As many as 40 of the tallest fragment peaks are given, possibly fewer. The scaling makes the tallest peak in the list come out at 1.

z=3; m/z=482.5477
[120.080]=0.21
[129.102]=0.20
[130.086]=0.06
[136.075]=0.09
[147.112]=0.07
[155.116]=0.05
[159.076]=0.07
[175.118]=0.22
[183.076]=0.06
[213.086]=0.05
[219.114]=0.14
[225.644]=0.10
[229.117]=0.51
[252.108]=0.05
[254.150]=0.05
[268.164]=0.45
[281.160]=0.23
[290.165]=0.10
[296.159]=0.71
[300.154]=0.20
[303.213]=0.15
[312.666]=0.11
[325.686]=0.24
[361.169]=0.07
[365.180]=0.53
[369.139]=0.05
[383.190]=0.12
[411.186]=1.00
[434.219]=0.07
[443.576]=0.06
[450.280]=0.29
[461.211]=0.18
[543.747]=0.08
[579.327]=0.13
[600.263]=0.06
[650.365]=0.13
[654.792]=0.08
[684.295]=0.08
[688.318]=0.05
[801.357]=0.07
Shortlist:
- M[Oxidation]VNHFC[Trioxidation]AEFKR	very likely
Modified residues: oxidation on M1 and trioxidation on C6 | Molecular formula: C61H92N18O19S2 | Mass error: -1.0 ppm | Bonds covered: 7 of 10 | Protein match: Heat shock protein hsp-1 (hsp-1, P09446) | Neutral mass: 1444.621 Da | Order not fixed by the main ion series: M1-V2, N3-F5
What each peak is: 175.118 y(1), 303.213 y(2), 450.280 y(3), 225.644 y(3) 2+, 579.327 y(4), 290.165 y(4) 2+, 650.365 y(5), 325.686 y(5) 2+, 801.357 y(6), 600.263 y(9) 2+, 281.160 y(4)-H2O 2+, 219.114 a(2), 461.211 prec-CH4SO 3+, 120.080 imm F

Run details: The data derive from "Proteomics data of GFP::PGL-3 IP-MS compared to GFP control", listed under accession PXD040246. The sample comes from Caenorhabditis elegans. Experimental condition: material: embryos; treatment: heat stress (26 °C); extract: GFP-Trap immunoprecipitation. Proteins were subjected to digestion with trypsin. Note that the data were acquired on Orbitrap Exploris 480 with HCD fragmentation.